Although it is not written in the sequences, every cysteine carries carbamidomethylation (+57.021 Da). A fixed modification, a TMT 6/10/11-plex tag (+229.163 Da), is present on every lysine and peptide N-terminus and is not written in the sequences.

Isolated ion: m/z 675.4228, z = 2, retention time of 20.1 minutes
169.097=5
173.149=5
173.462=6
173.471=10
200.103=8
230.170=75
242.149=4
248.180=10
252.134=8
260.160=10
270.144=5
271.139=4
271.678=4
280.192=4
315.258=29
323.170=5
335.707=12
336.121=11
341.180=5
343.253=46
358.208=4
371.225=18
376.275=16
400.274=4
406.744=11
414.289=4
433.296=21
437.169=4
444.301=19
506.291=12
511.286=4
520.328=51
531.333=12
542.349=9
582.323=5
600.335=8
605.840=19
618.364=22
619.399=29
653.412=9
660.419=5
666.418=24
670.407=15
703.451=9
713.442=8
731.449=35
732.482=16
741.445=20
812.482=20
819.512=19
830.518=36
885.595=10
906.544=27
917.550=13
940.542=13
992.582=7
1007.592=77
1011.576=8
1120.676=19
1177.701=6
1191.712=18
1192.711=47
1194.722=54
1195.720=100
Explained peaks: 230.170 [intact tag], 315.258 [a1], 343.253 [b1], 376.275 [y1], 433.296 [y2], 444.301 [b2], 520.328 [y3], 531.333 [b3], 618.364 [b4], 619.399 [y4], 666.418 [prec-H2O(2+)], 703.451 [a5], 713.442 [b5-H2O], 731.449 [b5], 732.482 [y5], 819.512 [y6], 830.518 [b6], 906.544 [y7], 917.550 [b7], 1007.592 [y8]
Candidate peptides:
#1 ITSSLVSGK: 99%
PTMs: only the fixed ones
Elemental formula: C54[13C]8H110N12[15N]2O18
Calculated mass: 1348.8332 Da
Error: -1.6 ppm
Explained intensity: 51%
Backbone bonds with an ion: 8 of 8
Protein match: Alpha-1,2-mannosyltransferase-like protein (CTHT_0037130, G0S7Q1)
Location: 175-183
Protein's organism: Chaetomium thermophilum

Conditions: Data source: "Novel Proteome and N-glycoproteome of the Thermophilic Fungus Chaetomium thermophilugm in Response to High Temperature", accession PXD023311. The specimen is from Thermochaetoides thermophila. The digesting enzyme was trypsin. Instrument used: Q Exactive Plus. Fragmentation used: HCD.